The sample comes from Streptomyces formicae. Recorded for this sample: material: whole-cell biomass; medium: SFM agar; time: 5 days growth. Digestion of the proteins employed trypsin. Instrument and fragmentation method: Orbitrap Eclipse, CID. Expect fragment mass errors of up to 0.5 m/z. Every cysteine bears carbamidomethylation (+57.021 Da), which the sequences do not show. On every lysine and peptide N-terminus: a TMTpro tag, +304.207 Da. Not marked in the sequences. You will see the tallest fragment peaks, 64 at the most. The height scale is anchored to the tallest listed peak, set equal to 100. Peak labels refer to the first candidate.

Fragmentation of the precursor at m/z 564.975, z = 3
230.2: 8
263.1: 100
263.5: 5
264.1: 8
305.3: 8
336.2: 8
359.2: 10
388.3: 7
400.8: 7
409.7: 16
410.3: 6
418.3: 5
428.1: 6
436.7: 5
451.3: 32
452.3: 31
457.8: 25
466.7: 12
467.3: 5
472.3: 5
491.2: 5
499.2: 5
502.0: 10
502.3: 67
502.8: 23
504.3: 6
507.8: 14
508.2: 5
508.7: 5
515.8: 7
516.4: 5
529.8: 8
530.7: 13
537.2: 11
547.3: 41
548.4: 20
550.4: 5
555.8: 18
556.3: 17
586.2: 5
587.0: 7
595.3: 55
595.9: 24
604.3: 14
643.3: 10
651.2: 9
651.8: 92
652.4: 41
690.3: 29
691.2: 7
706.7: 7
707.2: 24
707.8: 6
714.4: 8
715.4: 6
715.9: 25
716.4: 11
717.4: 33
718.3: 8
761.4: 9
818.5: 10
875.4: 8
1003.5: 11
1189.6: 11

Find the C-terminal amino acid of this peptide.
Phenylalanine, i.e. F.

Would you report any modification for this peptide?
No, there is none to report.

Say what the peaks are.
{"263.1": "y2 +PF", "504.3": "y4 +IQ", "690.3": "y6 +GE", "761.4": "y7 +A", "875.4": "y8 +N", "418.3": "b1 +I", "604.3": "b3 +DA", "717.4": "b4 +I", "359.2": "b4²⁺", "818.5": "b5 +T", "409.7": "b5²⁺", "466.7": "b6²⁺ +N", "1003.5": "b7 +A", "502.3": "b7²⁺", "530.7": "b8²⁺ +G", "1189.6": "b9 +E", "595.3": "b9²⁺", "651.8": "b10²⁺ +I", "715.9": "b11²⁺ +Q", "457.8": "b6-H2O²⁺", "691.2": "y6+i", "718.3": "b4+i"}

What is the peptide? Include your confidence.
IDAITNAGEIQPF, 0.99